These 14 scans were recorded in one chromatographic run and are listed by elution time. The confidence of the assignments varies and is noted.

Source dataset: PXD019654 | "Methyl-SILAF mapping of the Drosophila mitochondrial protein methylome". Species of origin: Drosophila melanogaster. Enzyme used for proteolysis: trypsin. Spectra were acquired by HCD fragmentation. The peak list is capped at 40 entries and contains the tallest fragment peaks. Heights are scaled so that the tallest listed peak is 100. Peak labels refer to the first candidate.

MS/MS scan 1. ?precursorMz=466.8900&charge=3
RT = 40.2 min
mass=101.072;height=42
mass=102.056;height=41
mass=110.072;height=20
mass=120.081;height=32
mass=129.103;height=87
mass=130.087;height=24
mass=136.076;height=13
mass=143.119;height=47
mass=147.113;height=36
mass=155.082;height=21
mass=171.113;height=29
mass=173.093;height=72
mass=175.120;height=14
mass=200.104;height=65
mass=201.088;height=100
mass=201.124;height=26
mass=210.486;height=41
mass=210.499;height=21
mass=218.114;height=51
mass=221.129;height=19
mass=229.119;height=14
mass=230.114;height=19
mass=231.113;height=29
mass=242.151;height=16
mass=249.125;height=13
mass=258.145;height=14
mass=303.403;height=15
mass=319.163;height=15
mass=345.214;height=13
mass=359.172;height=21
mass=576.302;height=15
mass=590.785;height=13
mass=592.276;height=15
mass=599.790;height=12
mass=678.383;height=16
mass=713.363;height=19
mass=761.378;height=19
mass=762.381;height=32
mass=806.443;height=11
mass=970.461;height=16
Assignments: 101.072 is imm(Q); 102.056 is imm(E); 110.072 is imm(H); 129.103 is y1-H2O; 130.087 is y1-NH3; 147.113 is y1; 173.093 is a2; 201.088 is b2; 258.145 is y2-H2O; 576.302 is y5; 590.785 is y10-H2O++; 599.790 is y10++; 713.363 is y6; 970.461 is y8
First choice: AEEVEQHNSVEK
Chance of being right: 90%
Chemical formula: C57H91N17O24 | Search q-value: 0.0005 | Source protein: Sulfite oxidase, mitochondrial (shop, Q9VWP4) | Taxon: Drosophila melanogaster | Observed mass: 1397.648 Da

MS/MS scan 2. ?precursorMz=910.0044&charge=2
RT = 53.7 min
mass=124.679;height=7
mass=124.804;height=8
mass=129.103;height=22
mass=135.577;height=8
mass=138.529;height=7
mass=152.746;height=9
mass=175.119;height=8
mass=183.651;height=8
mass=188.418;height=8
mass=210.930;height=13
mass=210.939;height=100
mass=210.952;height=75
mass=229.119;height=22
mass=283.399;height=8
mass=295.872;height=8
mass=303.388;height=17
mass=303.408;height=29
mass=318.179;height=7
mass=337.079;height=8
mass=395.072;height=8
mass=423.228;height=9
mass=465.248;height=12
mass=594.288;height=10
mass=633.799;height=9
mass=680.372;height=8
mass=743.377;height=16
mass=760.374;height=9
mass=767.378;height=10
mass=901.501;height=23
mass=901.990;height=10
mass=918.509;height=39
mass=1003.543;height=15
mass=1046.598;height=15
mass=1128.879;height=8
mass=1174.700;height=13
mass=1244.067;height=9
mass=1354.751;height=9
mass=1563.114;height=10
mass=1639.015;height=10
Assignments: 129.103 is y1-H2O; 229.119 is b2; 318.179 is y3; 465.248 is y4; 594.288 is y5; 901.501 is b8; 918.509 is y8; 1046.598 is y9; 1174.700 is y10; 1354.751 is b12
First choice: VEISSEKKPVKEFNGK
Chance of being right: 90%
Chemical formula: C81H135N21O26 | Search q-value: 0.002 | Observed mass: 1817.994 Da

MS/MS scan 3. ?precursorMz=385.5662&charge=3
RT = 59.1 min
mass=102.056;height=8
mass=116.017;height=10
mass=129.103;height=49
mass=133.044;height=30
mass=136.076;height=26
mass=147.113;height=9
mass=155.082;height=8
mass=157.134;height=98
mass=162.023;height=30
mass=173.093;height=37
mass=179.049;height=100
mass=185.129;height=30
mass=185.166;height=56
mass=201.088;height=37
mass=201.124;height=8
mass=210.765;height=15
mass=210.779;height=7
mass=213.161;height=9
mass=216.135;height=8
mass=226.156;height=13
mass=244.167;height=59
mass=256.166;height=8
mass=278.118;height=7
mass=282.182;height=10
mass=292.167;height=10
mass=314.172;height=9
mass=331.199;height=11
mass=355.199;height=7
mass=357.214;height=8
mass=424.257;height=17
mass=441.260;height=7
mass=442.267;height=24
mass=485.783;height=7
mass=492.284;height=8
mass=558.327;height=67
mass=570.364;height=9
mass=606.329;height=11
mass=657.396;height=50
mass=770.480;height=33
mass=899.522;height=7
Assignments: 102.056 is imm(E); 129.103 is y1-H2O; 147.113 is y1; 157.134 is a2; 185.129 is b2; 226.156 is y2-H2O; 244.167 is y2; 256.166 is b3; 314.172 is int LAE; 357.214 is b7++; 424.257 is y4-H2O; 441.260 is y8-H2O++; 442.267 is y4; 485.783 is y9++; 570.364 is y5; 657.396 is y6; 770.480 is y7; 899.522 is y8
First choice: ALAELSKPTPK
Chance of being right: 99%
Chemical formula: C52H91N13O16 | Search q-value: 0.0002 | Source protein: ATP synthase F(0) complex subunit e, mitochondrial (ATPsynE, O77134) | Taxon: Drosophila melanogaster | Observed mass: 1153.677 Da

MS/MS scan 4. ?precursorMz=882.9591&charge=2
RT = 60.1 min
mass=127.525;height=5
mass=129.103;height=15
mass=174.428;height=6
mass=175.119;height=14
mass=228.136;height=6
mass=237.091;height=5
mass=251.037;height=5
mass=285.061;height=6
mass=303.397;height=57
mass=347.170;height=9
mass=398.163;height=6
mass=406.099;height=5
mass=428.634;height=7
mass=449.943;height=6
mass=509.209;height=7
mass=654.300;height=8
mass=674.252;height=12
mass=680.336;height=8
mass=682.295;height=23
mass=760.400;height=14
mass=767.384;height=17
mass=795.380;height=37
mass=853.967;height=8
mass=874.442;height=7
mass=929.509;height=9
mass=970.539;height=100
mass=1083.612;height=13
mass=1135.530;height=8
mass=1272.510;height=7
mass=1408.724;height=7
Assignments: 175.119 is y1; 347.170 is y3; 654.300 is a7; 682.295 is b7; 760.400 is y7; 767.384 is a8; 795.380 is b8; 874.442 is parent-NH3++; 970.539 is y9
First choice: NASTGNHIPIGVKEGDR
Chance of being right: 90%
Chemical formula: C73H121N25O26 | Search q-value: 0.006 | Source protein: 10 kDa heat shock protein, mitochondrial (Dmel\CG11267, Q9VU35) | Taxon: Drosophila melanogaster | Observed mass: 1763.904 Da

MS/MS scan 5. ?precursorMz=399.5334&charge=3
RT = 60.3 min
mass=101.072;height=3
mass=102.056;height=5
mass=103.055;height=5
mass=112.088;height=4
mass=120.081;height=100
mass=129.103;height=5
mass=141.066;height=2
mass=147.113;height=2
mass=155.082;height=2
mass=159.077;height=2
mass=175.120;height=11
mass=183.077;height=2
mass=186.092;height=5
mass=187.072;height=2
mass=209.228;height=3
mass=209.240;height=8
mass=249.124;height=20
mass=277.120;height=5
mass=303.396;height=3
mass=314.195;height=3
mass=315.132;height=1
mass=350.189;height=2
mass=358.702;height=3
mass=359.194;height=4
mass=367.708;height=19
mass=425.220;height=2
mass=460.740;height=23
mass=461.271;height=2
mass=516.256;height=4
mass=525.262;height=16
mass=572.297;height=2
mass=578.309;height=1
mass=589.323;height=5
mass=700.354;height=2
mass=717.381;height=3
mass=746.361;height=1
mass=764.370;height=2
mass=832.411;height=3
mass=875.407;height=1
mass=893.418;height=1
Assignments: 101.072 is imm(Q); 102.056 is imm(E); 112.088 is imm(R-NH3); 120.081 is imm(F); 159.077 is int AD-CO; 175.120 is y1; 187.072 is int AD; 249.124 is a2; 277.120 is b2; 314.195 is y2-NH3; 315.132 is int ADQ; 359.194 is y5-NH3++; 367.708 is y5++; 425.220 is y6++; 460.740 is y7++; 516.256 is y8-H2O++; 525.262 is y8++; 589.323 is y4-NH3; 717.381 is y5-NH3; 832.411 is y6-NH3
First choice: FEADQQFRR
Chance of being right: 99%
Chemical formula: C52H77N17O16 | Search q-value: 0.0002 | Observed mass: 1195.578 Da

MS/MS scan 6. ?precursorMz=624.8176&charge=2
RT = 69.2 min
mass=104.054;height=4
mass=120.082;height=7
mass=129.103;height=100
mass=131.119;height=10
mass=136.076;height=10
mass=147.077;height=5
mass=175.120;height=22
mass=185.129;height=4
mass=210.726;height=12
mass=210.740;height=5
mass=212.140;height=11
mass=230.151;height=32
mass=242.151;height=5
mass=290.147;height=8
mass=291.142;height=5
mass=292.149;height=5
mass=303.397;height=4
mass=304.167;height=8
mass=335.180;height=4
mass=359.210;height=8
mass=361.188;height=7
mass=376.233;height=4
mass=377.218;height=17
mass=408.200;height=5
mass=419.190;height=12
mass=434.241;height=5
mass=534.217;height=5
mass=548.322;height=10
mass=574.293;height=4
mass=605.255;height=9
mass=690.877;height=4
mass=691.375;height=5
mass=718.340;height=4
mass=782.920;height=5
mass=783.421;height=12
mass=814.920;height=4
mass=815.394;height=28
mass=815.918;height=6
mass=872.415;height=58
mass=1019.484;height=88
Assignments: 120.082 is imm(F); 175.120 is y1; 185.129 is int LA; 212.140 is b2-H2O; 230.151 is b2; 290.147 is y2; 359.210 is b3-H2O; 377.218 is b3; 408.200 is y7++; 419.190 is y3; 434.241 is b4; 534.217 is y4; 574.293 is y10++; 605.255 is y5; 718.340 is y6; 815.394 is y7; 872.415 is y8; 1019.484 is y9
First choice: TKFGPLADEDR
Chance of being right: 99%
Chemical formula: C54H85N15O19 | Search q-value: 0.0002 | Source protein: NADH dehydrogenase [ubiquinone] flavoprotein 1, mitochondrial (ND-51, Q9VMI3) | Taxon: Drosophila melanogaster | Observed mass: 1247.621 Da

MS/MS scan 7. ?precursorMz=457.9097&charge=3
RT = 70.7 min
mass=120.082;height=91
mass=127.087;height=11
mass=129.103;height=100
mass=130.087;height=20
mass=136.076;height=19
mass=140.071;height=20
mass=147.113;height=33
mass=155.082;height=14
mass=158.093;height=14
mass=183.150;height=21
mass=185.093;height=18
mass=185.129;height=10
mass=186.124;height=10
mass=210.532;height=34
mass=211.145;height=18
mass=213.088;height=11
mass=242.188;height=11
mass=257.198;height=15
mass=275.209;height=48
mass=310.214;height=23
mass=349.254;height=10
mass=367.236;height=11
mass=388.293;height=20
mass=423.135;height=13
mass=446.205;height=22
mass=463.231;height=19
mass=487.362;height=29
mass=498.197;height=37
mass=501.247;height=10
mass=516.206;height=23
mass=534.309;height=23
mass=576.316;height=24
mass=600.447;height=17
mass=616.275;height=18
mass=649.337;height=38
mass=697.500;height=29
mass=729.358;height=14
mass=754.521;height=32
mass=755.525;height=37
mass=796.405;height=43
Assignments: 120.082 is imm(F); 129.103 is y1-H2O; 130.087 is y1-NH3; 136.076 is imm(Y); 147.113 is y1; 257.198 is y2-H2O; 275.209 is y2; 423.135 is int FDC[+57.0215]; 446.205 is b4-NH3; 463.231 is b4; 534.309 is y4; 576.316 is b5; 649.337 is y5; 796.405 is y6
First choice: KYNGIFDC[+57.0215]VKK
Chance of being right: 99%
Chemical formula: C62H98N16O17S | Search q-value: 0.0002 | Source protein: Citrate transport protein (sea, Q7KSQ0) | Taxon: Drosophila melanogaster | Observed mass: 1370.707 Da
Looks chimeric with: QTGDNVGPIVIKK [z=3] - 388.293 is y3; 487.362 is y4; 516.206 is b5; 600.447 is y5; 697.500 is y6; 754.521 is y7

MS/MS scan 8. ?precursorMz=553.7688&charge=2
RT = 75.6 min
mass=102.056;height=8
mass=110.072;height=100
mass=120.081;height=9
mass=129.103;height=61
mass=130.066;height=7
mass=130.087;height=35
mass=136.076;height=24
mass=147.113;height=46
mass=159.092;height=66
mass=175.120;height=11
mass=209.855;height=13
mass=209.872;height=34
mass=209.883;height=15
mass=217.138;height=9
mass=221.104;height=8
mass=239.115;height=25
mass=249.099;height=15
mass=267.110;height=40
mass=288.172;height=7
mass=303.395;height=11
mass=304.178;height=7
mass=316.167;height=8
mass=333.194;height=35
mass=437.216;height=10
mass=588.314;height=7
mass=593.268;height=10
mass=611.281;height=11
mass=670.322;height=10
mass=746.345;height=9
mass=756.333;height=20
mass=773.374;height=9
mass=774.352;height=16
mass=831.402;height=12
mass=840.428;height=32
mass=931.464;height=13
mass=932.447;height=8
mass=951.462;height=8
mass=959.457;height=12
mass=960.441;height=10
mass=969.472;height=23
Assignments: 102.056 is imm(E); 110.072 is imm(H); 129.103 is y1-H2O; 130.087 is y1-NH3; 136.076 is imm(Y); 147.113 is y1; 159.092 is imm(W); 239.115 is a2; 249.099 is b2-H2O; 267.110 is b2; 316.167 is y2-NH3; 333.194 is y2; 437.216 is b4; 593.268 is b6-H2O; 611.281 is b6; 670.322 is y5; 756.333 is b7-H2O; 774.352 is b7; 840.428 is y7; 951.462 is y8-H2O; 969.472 is y8
First choice: HEGISSYWK
Chance of being right: 99%
Chemical formula: C51H71N13O15 | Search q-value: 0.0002 | Observed mass: 1105.523 Da

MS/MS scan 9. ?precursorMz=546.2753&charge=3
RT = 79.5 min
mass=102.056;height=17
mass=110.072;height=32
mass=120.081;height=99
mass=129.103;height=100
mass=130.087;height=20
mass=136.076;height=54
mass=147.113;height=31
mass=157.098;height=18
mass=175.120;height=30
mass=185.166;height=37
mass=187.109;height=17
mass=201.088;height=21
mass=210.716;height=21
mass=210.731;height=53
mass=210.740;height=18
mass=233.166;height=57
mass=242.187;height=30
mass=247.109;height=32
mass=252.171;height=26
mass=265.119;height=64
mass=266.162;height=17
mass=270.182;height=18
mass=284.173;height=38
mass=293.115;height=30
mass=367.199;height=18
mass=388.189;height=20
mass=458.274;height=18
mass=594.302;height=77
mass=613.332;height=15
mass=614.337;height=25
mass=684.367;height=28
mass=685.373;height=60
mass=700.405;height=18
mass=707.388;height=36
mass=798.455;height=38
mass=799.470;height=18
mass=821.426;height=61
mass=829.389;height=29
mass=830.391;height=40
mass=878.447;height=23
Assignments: 102.056 is imm(E); 129.103 is y1-H2O; 130.087 is y1-NH3; 147.113 is y1
First choice: LC[+57.0215]TMVTEAEVERAK
Chance of being right: 60%
Observed mass: 1635.804 Da

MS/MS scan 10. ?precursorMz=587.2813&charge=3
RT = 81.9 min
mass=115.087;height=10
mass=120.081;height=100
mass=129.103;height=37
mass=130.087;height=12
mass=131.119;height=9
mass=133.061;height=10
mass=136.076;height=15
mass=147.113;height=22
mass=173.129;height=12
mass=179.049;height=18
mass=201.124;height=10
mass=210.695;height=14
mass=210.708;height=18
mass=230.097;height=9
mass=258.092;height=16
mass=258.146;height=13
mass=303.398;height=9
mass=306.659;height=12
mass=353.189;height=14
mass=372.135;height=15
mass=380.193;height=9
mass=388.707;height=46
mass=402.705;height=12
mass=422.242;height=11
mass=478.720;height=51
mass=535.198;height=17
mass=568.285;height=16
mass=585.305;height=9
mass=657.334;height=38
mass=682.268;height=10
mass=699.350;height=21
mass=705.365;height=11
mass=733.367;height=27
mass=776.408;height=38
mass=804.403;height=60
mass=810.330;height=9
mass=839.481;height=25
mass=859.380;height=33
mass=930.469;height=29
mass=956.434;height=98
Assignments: 120.081 is imm(F); 129.103 is y1-H2O; 130.087 is y1-NH3; 136.076 is imm(Y); 147.113 is y1; 230.097 is int PC[+57.0215]-CO; 258.092 is int PC[+57.0215]; 258.146 is y2-NH3; 372.135 is int PC[+57.0215]N; 402.705 is b7++; 422.242 is y3; 478.720 is y7++; 535.198 is int PC[+57.0215]NY; 568.285 is b5-H2O; 585.305 is y4; 682.268 is int PC[+57.0215]NYF; 699.350 is y5; 733.367 is b6; 776.408 is a7; 804.403 is b7; 810.330 is int PC[+57.0215]NYFQ; 859.380 is y6; 956.434 is y7
First choice: KRGEDFAPC[+57.0215]NYFQK
Chance of being right: 99%
Chemical formula: C78H114N22O23S | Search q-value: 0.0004 | Observed mass: 1758.822 Da

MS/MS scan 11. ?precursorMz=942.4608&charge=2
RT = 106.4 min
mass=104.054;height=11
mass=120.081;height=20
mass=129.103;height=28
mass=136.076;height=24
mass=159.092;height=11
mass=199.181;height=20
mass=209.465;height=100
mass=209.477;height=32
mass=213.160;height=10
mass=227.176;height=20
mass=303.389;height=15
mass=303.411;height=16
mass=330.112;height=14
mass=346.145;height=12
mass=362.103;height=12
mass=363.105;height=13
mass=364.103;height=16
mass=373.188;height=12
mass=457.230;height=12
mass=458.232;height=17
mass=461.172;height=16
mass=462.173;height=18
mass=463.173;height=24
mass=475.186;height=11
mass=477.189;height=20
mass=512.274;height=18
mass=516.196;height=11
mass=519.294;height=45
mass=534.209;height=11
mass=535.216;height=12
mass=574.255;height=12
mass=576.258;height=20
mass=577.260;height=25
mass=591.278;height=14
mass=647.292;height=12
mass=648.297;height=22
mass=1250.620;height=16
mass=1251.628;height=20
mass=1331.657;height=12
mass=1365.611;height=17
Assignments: 120.081 is imm(F); 129.103 is y1-H2O; 136.076 is imm(Y); 373.188 is b3-NH3; 519.294 is y4; 1365.611 is b11
First choice: KFNYNSGLDYYPFQK
Chance of being right: 60%
Observed mass: 1882.907 Da

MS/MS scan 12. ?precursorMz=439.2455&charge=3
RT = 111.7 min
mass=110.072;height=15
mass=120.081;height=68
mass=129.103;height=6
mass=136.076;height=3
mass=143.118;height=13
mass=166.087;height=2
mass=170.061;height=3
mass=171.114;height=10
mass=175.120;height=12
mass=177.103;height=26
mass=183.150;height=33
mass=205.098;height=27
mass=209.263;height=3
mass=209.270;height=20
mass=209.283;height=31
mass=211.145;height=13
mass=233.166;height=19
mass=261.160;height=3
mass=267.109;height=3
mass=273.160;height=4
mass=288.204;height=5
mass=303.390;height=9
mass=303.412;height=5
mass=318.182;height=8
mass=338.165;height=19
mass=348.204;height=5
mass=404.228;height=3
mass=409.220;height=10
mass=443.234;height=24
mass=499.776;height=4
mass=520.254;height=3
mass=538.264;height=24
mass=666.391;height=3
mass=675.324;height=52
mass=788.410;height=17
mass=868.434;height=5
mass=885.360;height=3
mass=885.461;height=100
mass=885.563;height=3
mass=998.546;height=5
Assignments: 110.072 is imm(H); 120.081 is imm(F); 143.118 is a2; 171.114 is b2; 175.120 is y1; 177.103 is int GF-CO; 183.150 is int LP-CO; 205.098 is int GF; 211.145 is int LP; 233.166 is int FL-CO; 261.160 is int FL; 267.109 is int HE; 318.182 is b3; 338.165 is y5++; 348.204 is int PIH; 409.220 is y3; 443.234 is y7++; 499.776 is y8++; 520.254 is y4-H2O; 538.264 is y4; 675.324 is y5; 788.410 is y6; 868.434 is y7-NH3; 885.461 is y7; 998.546 is y8
First choice: LGFLPIHESFR
Chance of being right: 99%
Chemical formula: C63H94N16O15 | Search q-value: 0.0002 | Source protein: von Willebrand factor A domain-containing protein 8 (c12.2, M9PHH0) | Taxon: Drosophila melanogaster | Observed mass: 1314.715 Da

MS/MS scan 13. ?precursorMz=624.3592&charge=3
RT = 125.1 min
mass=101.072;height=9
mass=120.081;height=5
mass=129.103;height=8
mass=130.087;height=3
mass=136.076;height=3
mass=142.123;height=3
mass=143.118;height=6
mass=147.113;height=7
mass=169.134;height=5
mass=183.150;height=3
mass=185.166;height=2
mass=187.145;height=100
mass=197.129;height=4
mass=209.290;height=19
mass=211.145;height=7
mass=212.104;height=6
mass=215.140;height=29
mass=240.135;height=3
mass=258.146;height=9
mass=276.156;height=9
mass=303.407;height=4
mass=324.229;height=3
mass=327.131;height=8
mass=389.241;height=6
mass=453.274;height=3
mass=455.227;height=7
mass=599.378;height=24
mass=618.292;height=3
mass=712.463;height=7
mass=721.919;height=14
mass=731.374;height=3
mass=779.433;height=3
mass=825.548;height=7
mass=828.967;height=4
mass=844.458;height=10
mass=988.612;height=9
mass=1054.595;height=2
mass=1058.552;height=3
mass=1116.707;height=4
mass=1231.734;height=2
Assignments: 129.103 is y1-H2O; 130.087 is y1-NH3; 136.076 is imm(Y); 147.113 is y1; 183.150 is int LP-CO; 187.145 is a2; 197.129 is b2-H2O; 211.145 is int LP; 212.104 is int PN; 215.140 is b2; 258.146 is y2-H2O; 276.156 is y2; 324.229 is int LLP; 327.131 is int DPN; 389.241 is y3; 453.274 is int PLIE; 455.227 is int PNDK; 599.378 is y5; 618.292 is int PNDKY; 712.463 is y6; 721.919 is y12++; 731.374 is int PNDKYL; 779.433 is y13++; 825.548 is y7; 828.967 is y14++; 988.612 is y8; 1116.707 is y9; 1231.734 is y10
First choice: TLVDPNDKYLLPLIEK
Chance of being right: 99%
Chemical formula: C87H143N19O26 | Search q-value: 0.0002 | Observed mass: 1870.056 Da

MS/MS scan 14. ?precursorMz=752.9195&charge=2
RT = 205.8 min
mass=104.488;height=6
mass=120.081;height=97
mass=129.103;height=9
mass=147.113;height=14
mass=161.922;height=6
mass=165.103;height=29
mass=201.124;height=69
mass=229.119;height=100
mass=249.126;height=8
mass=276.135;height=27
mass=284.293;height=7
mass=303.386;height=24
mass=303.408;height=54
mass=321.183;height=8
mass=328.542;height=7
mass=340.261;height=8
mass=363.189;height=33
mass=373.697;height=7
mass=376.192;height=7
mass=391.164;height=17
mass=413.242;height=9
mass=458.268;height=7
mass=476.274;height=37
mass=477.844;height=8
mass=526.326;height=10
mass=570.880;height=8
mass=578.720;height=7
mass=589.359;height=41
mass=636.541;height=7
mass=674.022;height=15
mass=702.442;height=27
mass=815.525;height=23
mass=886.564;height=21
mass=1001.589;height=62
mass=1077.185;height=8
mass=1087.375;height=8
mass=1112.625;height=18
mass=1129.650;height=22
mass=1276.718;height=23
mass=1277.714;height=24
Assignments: 120.081 is imm(F); 129.103 is y1-H2O; 147.113 is y1; 201.124 is a2; 229.119 is b2; 276.135 is int FQ; 340.261 is int LLL; 363.189 is y3; 376.192 is b3; 391.164 is int FQD; 413.242 is int DALL; 476.274 is y4; 589.359 is y5; 702.442 is y6; 815.525 is y7; 886.564 is y8; 1001.589 is y9; 1112.625 is y10-NH3; 1129.650 is y10; 1276.718 is y11; 1277.714 is y11 13C
First choice: VEFQDALLLLSEK
Chance of being right: 99%
Chemical formula: C69H113N15O22 | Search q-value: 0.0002 | Source protein: Heat shock protein 60A (Hsp60A, O02649) | Taxon: Drosophila melanogaster | Observed mass: 1503.824 Da